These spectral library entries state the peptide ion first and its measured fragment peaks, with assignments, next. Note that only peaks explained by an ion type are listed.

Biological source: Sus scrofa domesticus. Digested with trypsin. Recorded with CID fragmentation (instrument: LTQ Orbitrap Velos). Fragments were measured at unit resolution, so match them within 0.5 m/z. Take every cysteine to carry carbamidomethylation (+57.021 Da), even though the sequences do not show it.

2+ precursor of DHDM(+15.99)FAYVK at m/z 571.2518
m/z:228.2; i:11; assignment:y2-H2O
m/z:235.1; i:17; assignment:b2-H2O
m/z:246.2; i:16; assignment:y2
m/z:253.1; i:100; assignment:b2
m/z:350.2; i:49; assignment:b3-H2O
m/z:368.2; i:21; assignment:b3
m/z:409.4; i:18; assignment:y3
m/z:480.3; i:16; assignment:y4
m/z:497.2; i:16; assignment:b4-H2O
m/z:514.0; i:93; assignment:y8++
m/z:515.3; i:16; assignment:b4
m/z:627.5; i:28; assignment:y5
m/z:733.4; i:41; assignment:b6
m/z:734.4; i:17; assignment:b6 13C
m/z:774.6; i:19; assignment:y6
m/z:878.5; i:16; assignment:b7-H2O
m/z:889.4; i:59; assignment:y7
m/z:890.5; i:26; assignment:y7 13C
m/z:896.4; i:41; assignment:b7
m/z:897.3; i:14; assignment:b7 13C
m/z:977.5; i:10; assignment:b8-H2O
Posterior probability: 0.99

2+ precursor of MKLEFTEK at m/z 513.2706
m/z:243.2; i:6; assignment:b2-NH3
m/z:258.3; i:4; assignment:y2-H2O
m/z:260.2; i:22; assignment:b2
m/z:276.3; i:4; assignment:y2
m/z:355.4; i:5; assignment:b3-H2O
m/z:373.4; i:14; assignment:b3
m/z:374.2; i:4; assignment:b3 13C
m/z:377.4; i:7; assignment:y3
m/z:447.8; i:13; assignment:y7++
m/z:484.4; i:3; assignment:b4-H2O
m/z:524.3; i:13; assignment:y4
m/z:525.3; i:3; assignment:y4 13C
m/z:635.4; i:3; assignment:y5-H2O
m/z:649.4; i:6; assignment:b5
m/z:653.4; i:25; assignment:y5
m/z:654.3; i:8; assignment:y5 13C
m/z:766.5; i:100; assignment:y6
m/z:767.5; i:56; assignment:y6 13C
m/z:894.7; i:18; assignment:y7
m/z:895.6; i:6; assignment:y7 13C
Posterior probability: 0.99

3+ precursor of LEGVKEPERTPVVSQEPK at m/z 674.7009
m/z:215.2; i:16; assignment:a2
m/z:243.2; i:27; assignment:b2
m/z:244.2; i:44; assignment:y2
m/z:300.2; i:17; assignment:b3
m/z:492.9; i:13; assignment:y9++
m/z:501.5; i:9; assignment:y4
m/z:519.8; i:9; assignment:b9++
m/z:637.4; i:12; assignment:y17+++
m/z:638.4; i:27; assignment:b6-H2O
m/z:684.1; i:19; assignment:y12++
m/z:718.0; i:18; assignment:b13++
m/z:748.4; i:29; assignment:y13++
m/z:812.8; i:56; assignment:y14++
m/z:890.4; i:100; assignment:b16++ or y16++
Posterior probability: 0.99